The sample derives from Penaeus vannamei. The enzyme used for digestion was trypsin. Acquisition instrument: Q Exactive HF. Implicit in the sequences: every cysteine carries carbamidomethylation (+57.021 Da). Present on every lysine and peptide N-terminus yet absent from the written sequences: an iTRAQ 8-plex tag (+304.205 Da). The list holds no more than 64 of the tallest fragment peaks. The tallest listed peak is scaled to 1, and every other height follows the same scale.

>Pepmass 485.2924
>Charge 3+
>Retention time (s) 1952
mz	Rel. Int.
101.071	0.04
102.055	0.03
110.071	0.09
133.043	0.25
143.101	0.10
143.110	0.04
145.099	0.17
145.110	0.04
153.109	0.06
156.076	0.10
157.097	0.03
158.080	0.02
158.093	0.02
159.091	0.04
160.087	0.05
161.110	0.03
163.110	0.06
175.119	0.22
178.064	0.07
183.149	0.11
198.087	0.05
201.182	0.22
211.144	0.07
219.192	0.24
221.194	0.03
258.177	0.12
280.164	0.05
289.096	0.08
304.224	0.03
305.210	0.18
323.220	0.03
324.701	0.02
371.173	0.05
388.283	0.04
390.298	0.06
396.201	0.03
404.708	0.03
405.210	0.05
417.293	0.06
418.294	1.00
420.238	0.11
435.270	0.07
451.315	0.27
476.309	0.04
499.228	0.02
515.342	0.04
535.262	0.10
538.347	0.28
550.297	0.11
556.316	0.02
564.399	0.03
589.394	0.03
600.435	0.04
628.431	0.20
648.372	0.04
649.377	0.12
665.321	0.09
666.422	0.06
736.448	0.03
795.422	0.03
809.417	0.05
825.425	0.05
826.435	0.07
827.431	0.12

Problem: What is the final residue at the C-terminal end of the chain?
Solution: Lysine (K).

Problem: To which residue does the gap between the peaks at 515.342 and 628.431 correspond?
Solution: Observed 113.089, residue mass 113.084, matched to leucine or isoleucine (L/I).

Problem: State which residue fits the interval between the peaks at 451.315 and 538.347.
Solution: Gap: 87.032 | Match: serine (S) | Residue mass: 87.032

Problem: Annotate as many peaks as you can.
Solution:
451.315	y1+ +K
538.347	y2+ +S
826.435	y4+ +CQ
418.294	b1+ +L
515.342	b2+ +P
628.431	b3+ +L
649.377	y3-NH3+
324.701	y3-H2O++
405.210	y4-NH3++
390.298	a1+
600.435	a3+
371.173	int(PLC)
499.228	int(PLCQ)
101.071	imm(Q)
133.043	imm(C(cam))
305.210	cleaved tag

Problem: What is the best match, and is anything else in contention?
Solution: LPLCQSK (99%)

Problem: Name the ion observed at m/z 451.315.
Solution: The identity of the m/z 451.315 peak is y1+: the last residue (K), charge 1+.

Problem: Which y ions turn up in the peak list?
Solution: y1, y2 and y4.